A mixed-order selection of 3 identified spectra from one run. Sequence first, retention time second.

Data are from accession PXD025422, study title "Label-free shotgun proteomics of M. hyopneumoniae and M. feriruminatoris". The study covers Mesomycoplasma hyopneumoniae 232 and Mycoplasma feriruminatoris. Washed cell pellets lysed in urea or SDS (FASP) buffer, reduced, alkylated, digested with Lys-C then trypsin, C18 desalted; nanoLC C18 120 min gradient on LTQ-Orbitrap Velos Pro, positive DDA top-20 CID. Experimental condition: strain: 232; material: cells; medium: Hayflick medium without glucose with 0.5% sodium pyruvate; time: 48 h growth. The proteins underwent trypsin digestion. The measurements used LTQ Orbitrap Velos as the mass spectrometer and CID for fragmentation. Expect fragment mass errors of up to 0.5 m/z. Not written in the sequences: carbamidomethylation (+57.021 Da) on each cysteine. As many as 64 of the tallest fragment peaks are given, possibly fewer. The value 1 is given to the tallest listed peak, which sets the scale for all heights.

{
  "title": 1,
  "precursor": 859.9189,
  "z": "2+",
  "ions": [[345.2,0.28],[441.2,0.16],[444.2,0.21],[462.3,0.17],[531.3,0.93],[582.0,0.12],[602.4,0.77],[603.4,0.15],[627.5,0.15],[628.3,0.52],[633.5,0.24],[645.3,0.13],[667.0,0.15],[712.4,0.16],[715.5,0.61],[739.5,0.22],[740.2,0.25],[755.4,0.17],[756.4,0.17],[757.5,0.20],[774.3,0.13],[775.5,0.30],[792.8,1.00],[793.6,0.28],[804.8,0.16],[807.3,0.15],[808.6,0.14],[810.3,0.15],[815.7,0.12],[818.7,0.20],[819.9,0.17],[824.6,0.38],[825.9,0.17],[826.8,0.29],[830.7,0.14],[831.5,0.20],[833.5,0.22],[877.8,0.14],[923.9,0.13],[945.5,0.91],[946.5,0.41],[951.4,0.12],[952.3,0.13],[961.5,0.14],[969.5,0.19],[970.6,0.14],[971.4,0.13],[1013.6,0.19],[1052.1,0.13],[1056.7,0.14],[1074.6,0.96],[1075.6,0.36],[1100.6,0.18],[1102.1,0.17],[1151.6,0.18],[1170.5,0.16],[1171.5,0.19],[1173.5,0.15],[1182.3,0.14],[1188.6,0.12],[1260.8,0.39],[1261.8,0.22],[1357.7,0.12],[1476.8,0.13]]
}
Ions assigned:
mz,ion
345.2,y3 or b3
441.2,b4-H2O
444.2,y4
531.3,y5
602.4,y6
603.4,y6 isotope
628.3,b5-NH3
645.3,b5
715.5,y7
774.3,b6
945.5,y9
946.5,y9 isotope
1074.6,y10
1075.6,y10 isotope
1170.5,b10-H2O
1171.5,b10-NH3
1188.6,b10
1260.8,y11
1261.8,y11 isotope
Ranking:
1. QDTNWETELASVLGR [confident, 99%]
Recorded at 107.8 min

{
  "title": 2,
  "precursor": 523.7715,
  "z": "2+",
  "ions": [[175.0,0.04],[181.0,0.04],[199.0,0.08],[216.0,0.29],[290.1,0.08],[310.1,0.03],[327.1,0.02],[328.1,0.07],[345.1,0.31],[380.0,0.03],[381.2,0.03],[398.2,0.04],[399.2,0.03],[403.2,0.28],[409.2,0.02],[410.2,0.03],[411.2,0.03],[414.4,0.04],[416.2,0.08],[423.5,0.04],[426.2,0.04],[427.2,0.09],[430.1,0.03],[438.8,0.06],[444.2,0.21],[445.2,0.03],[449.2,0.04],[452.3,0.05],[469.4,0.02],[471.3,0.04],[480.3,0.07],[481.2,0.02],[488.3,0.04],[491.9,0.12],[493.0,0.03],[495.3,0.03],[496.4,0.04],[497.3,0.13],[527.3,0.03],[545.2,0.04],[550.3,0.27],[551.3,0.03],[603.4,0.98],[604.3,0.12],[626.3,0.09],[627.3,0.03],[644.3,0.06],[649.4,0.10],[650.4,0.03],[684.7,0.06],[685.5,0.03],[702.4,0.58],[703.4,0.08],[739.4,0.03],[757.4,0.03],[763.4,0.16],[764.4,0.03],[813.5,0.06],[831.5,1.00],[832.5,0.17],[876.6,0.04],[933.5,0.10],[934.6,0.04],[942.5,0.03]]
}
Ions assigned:
mz,ion
175.0,y1
199.0,b2-NH3
216.0,b2
290.1,y2
327.1,b3-H2O
328.1,b3-NH3
345.1,b3
403.2,y3
426.2,b4-H2O
427.2,b4-NH3
444.2,b4
445.2,b4 isotope
480.3,y8 2+
527.3,b5-H2O
545.2,b5
603.4,y5
604.3,y5 isotope
626.3,b6-H2O
644.3,b6
685.5,y6-NH3
702.4,y6
703.4,y6 isotope
739.4,b7-H2O
757.4,b7
813.5,y7-H2O
831.5,y7
832.5,y7 isotope
942.5,y8-NH3
Ranking:
1. SQEVTVLDR [fairly confident, 90%]
Recorded at 42.5 min

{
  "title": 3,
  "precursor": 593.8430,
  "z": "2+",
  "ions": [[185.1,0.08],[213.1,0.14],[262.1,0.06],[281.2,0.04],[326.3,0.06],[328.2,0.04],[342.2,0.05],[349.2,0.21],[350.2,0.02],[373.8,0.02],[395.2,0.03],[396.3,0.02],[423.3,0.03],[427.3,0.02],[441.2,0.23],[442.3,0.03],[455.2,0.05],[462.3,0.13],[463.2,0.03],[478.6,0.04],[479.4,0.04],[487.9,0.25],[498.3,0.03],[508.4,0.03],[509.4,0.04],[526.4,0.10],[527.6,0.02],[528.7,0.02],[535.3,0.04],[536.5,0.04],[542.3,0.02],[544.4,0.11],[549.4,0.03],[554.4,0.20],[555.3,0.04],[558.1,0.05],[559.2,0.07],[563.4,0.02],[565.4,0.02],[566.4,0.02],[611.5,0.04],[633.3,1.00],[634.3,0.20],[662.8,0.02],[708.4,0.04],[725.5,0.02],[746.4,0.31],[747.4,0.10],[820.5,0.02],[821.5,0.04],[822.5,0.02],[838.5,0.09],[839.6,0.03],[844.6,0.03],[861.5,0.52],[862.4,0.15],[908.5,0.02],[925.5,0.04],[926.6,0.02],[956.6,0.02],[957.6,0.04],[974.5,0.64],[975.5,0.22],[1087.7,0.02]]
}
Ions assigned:
mz,ion
185.1,a2
213.1,b2
262.1,y2
326.3,b3
349.2,y3
350.2,y3 isotope
373.8,y7 2+
423.3,b4-H2O
441.2,b4
442.3,b4 isotope
462.3,y4
463.2,y4 isotope
487.9,y9 2+
526.4,a5
544.4,y10 2+
554.4,b5
555.3,b5 isotope
559.2,y5-NH3
611.5,b6
633.3,y6
634.3,y6 isotope
708.4,b7-NH3
725.5,b7
746.4,y7
747.4,y7 isotope
820.5,b8-H2O
821.5,b8-NH3
822.5,b8-NH3 isotope
838.5,b8
839.6,b8 isotope
861.5,y8
862.4,y8 isotope
908.5,b9-NH3
925.5,b9
926.6,b9 isotope
956.6,y9-H2O
957.6,y9-NH3
974.5,y9
975.5,y9 isotope
1087.7,y10
Ranking:
1. VLLDLGNLSSR [confident, 99%]
Recorded at 78.0 min